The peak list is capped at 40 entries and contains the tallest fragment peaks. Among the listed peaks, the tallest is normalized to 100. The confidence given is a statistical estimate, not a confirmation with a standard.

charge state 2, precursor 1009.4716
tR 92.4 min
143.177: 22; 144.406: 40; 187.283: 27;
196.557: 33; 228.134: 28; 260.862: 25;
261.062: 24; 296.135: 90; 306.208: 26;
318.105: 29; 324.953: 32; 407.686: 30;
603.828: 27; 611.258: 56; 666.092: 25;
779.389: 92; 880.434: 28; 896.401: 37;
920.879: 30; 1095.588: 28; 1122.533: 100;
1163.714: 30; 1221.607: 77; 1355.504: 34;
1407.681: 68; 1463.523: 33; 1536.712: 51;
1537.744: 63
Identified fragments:
y6	779.389
y7	880.434
y9	1122.533
y10	1221.607
y11	1407.681
y12	1536.712
b3	296.135
b5	611.258
b7	896.401
Best candidate: TGHWEWVNQTPYVMNR
Confidence: 0.90
Elemental formula: C91H128N26O25S
Calculated monoisotopic mass: 2016.9265 Da
Error: +1.1 ppm
Bond coverage: 7 of 15
Residues whose order the peaks leave open: T1-H3, N8-Q9, P11-R16

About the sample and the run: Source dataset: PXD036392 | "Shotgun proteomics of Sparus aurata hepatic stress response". Source organism: Sparus aurata. Experimental condition: material: liver; trial: hypoxia; time: 48 h. Protease used: trypsin. For these measurements the instrument was Q Exactive.